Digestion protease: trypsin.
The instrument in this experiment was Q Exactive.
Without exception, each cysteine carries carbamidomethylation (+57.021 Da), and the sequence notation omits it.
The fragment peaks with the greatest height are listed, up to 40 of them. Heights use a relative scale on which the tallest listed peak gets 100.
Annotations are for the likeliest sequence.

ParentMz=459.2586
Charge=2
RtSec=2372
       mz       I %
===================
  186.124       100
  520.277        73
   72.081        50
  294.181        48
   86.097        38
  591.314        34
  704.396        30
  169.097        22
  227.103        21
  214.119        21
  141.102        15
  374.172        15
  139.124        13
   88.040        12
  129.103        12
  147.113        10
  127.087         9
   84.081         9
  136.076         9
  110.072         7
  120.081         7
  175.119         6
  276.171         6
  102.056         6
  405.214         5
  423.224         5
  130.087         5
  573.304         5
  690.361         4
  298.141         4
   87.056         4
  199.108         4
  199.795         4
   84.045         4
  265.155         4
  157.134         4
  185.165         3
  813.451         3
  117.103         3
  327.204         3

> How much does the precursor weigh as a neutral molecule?
Taking the proton mass 1.00728 off the m/z and then multiplying by 2 gives 916.503 Da.

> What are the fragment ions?
  72.081 V immonium
  84.045 E-H2O immonium
  84.081 K-NH3 immonium
  86.097 L/I immonium
  87.056 a1
  102.056 E immonium
  120.081 F immonium
  129.103 y1-H2O
  130.087 y1-NH3
  141.102 int AP-CO
  147.113 y1
  169.097 int AP
  186.124 a2
  199.108 int PE-CO
  214.119 b2
  227.103 int PE
  276.171 y2-H2O
  294.181 y2
  298.141 int APE
  327.204 b3
  374.172 int PEF
  405.214 y3-H2O
  423.224 y3
  520.277 y4
  573.304 y5-H2O
  591.314 y5
  704.396 y6

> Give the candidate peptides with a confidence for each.
NVIAPEFK
Confidence: 99%

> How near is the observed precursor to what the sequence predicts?
A theoretical m/z of 459.2582 puts the error at +0.9 ppm.

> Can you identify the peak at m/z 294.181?
The m/z 294.181 peak is y2, meaning the last 2 residues (FK), charge 1+.